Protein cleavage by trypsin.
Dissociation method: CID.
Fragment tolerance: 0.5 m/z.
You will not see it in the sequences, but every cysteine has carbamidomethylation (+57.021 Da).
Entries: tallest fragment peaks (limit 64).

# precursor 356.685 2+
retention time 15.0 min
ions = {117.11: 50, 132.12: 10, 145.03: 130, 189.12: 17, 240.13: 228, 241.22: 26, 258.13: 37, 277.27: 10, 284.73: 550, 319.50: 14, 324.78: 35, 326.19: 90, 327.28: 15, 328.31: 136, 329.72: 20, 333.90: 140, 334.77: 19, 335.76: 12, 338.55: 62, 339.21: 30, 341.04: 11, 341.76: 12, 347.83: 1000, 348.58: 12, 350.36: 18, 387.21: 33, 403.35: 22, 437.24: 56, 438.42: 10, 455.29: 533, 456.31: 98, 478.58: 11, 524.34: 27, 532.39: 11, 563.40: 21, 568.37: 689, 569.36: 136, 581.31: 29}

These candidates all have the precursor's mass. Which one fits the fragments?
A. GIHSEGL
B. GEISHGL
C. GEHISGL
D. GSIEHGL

Answer: D, GSIEHGL.

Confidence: almost certain
Annotated peaks:
- y3, 326.19
- y4, 455.29
- y5, 568.37
- y5++, 284.73
- y6++, 328.31
- b2, 145.03
- b3, 258.13
- b4, 387.21
- b5, 524.34
- b6, 581.31
- y4-H2O, 437.24
- b3-H2O, 240.13
- b6-H2O, 563.40
- a2, 117.11
- parent-H2O++, 347.83
- y4-H2O iso1, 438.42
- y4 iso1, 456.31
- y5 iso1, 569.36